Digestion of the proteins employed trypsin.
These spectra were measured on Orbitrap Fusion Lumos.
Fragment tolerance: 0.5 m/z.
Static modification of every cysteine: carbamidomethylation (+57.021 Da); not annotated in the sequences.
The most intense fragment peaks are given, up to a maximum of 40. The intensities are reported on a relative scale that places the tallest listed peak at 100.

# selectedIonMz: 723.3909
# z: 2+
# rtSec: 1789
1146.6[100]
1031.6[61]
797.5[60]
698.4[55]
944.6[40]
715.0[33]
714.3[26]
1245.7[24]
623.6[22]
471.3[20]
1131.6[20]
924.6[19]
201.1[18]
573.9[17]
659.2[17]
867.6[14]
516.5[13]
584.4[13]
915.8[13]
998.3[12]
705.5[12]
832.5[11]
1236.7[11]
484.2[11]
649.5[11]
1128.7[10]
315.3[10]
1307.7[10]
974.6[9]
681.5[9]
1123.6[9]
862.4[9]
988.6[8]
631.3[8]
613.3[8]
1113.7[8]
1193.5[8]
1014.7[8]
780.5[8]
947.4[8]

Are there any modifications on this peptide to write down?
No modifications to list.

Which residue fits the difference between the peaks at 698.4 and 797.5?
Taking the difference yields 99.1, in agreement with valine (V), residue mass 99.1.

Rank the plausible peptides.
EAVDSFVNIRPAK
Confidence: 99%
Alternatives: none

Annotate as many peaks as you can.
1146.6 → y10
1031.6 → y9
797.5 → y7
698.4 → y6
944.6 → y8
714.3 → p-18(2+)
1245.7 → y11
623.6 → y11(2+)
471.3 → y4
1131.6 → b10
201.1 → b2
573.9 → y10(2+)
659.2 → y12(2+)
516.5 → y9(2+)
584.4 → y5
484.2 → b5-18
1128.7 → y10-18
315.3 → y3
862.4 → b8
631.3 → b6-18
1113.7 → b10-18
1014.7 → y9-17
780.5 → y7-17
947.4 → a9

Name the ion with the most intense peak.
The m/z 1146.6 peak is y10, meaning the last 10 residues (DSFVNIRPAK), charge 1+.

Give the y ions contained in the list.
y3, y4, y5, y6, y7, y8, y9, y10, y11 and y12.